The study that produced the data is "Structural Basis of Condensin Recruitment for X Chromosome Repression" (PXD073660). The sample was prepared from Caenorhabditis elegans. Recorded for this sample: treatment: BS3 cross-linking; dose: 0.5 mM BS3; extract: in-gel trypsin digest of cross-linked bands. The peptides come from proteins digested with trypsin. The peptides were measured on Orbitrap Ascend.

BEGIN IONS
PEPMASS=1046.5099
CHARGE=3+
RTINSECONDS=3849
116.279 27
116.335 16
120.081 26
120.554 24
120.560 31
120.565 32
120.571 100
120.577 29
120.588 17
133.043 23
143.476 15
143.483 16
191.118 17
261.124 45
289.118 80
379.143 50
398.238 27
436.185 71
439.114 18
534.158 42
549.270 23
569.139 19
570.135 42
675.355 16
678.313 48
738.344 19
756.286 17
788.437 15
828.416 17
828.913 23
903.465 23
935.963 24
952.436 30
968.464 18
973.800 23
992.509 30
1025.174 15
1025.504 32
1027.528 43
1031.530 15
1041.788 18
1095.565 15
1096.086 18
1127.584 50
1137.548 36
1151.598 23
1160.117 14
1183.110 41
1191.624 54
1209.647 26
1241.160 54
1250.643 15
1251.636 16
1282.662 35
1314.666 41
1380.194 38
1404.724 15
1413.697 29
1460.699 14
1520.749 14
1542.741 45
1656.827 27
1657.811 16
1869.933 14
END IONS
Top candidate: AFC(+57.02)MM(+15.99)VQSLAINVHDLM(+15.99)LQDITHVYR
Posterior probability: 0.95
Modifications: carbamidomethylation on C3, oxidation on M5 and oxidation on M17
Monoisotopic mass: 3136.4966 Da
Intensity explained: 40%
Bond coverage: 14 of 25
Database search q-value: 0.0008
Protein match: Condensin complex subunit 1 (dpy-28, Q9U2M1)
Taxon: Caenorhabditis elegans
Order taken from the database: A1-F2, S8-L9, A10-I11, N12-V13, H14-D15, L16-L18, T22-R26
Peak annotations:
- Imm-F, 120.081
- Imm-C(cam), 133.043
- a2, 191.118
- b3, 379.143
- internal AINV, 398.238
- internal C(+57.02)MM(+15.99), 439.114
- y5, 675.355
- b6, 756.286
- y6, 788.437
- y13++, 828.913
- y7, 903.465
- y24+++, 973.800
- precursor-CH4SO+++, 1025.174
- precursor-CH4SO+++ isotope, 1025.504
- y17++, 1027.528
- y8, 1031.530
- y19++, 1127.584
- y20-NH3++, 1183.110
- y20++, 1191.624
- y21++, 1241.160
- y22-CH4SO++, 1282.662
- y22++, 1314.666
- y23++, 1380.194
- y11, 1404.724
- y13, 1656.827
- y15, 1869.933